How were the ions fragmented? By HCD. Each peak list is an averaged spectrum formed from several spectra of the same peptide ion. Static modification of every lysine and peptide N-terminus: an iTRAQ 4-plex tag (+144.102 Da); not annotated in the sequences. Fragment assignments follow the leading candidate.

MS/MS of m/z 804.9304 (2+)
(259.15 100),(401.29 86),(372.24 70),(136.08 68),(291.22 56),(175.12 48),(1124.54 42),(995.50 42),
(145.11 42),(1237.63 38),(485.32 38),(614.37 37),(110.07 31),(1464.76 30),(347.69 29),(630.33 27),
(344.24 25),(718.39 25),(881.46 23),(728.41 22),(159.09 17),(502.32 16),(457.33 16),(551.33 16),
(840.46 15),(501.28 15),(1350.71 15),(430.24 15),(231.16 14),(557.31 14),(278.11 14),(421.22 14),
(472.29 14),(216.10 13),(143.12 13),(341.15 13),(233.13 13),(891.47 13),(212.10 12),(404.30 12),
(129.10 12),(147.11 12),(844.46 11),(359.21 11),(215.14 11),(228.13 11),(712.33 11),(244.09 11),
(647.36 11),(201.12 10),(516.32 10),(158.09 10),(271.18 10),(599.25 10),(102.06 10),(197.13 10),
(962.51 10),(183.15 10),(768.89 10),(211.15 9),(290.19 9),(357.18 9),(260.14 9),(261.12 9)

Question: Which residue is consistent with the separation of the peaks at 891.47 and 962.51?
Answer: Peak-to-peak difference 71.04; matches alanine (A), residue mass 71.04.

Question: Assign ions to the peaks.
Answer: 259.15 b1 | 401.29 y3 | 372.24 b2 | 136.08 imm(Y) | 175.12 y1 | 1124.54 y9 | 995.50 y8 | 145.11 intact tag | 1237.63 y10 | 485.32 b3 | 614.37 b4 | 630.33 y5-NH3 | 344.24 a2 | 718.39 y6 | 881.46 y7 | 728.41 b5 | 457.33 a3 | 1350.71 y11 | 231.16 a1 | 278.11 internal NY | 216.10 internal EN-CO | 891.47 b6 | 244.09 internal EN | 647.36 y5 | 516.32 y4 | 158.09 y1-NH3 | 271.18 y2-NH3 | 102.06 imm(E) | 962.51 b7 | 357.18 internal LEN

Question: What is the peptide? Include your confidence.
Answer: NILENYAMDLLR
Estimated probability: 99%

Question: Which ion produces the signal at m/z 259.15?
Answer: The m/z 259.15 peak is b1, meaning the first residue (N), charge 1+.

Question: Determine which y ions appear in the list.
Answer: y1, y3, y4, y5, y6, y7, y8, y9, y10 and y11.

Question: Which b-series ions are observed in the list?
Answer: b1, b2, b3, b4, b5, b6 and b7.